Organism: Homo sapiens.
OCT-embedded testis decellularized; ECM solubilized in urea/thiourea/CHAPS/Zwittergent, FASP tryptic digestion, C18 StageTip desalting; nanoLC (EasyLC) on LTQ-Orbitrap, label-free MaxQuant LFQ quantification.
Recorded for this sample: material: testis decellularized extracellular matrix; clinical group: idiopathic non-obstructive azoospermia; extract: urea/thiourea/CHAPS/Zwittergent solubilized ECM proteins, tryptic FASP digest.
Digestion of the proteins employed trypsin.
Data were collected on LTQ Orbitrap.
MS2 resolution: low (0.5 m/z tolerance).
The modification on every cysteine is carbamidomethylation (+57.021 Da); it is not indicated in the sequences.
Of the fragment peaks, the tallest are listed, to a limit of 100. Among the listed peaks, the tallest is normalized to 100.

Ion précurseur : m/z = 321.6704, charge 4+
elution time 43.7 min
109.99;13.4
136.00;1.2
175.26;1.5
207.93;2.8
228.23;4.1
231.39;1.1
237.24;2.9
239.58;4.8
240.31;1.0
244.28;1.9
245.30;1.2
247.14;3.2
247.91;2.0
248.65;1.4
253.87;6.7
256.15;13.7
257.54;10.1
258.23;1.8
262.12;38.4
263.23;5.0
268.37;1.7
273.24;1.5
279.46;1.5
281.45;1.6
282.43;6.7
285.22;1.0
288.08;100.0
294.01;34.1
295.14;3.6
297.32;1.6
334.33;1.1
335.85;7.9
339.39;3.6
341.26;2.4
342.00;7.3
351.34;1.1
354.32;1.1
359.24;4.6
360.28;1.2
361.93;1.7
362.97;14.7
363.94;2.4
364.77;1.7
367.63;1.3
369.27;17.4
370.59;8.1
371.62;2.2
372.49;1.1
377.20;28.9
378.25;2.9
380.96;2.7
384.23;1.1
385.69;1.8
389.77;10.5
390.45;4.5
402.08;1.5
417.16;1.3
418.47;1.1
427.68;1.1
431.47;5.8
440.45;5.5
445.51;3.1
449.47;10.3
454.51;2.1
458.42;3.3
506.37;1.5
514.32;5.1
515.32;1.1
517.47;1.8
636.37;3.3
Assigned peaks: 109.99 -> immonium H | 228.23 -> a2 | 256.15 -> b2 | 257.54 -> b6 3+ or y4 2+ | 262.12 -> y2 | 339.39 -> y5 2+ | 341.26 -> a3 | 359.24 -> y3-H2O | 360.28 -> y3-H2O 13C | 369.27 -> b3 | 370.59 -> b9 3+ or y9-H2O 3+ | 377.20 -> y3 | 378.25 -> y3 13C | 389.77 -> y6 2+ | 458.42 -> y7 2+ | 514.32 -> y4 | 515.32 -> y4 13C
Candidate peptides:
* RVLHTYHDSR [99%]
Modifications: none
Molecular formula: C55H86N20O16
Monoisotopic mass: 1282.6531 Da
Error: -0.4 ppm
Matched intensity: 37%
Species: Homo sapiens
Neutral mass: 1282.652 Da
Residues whose order the peaks leave open: R1-V2, S9-R10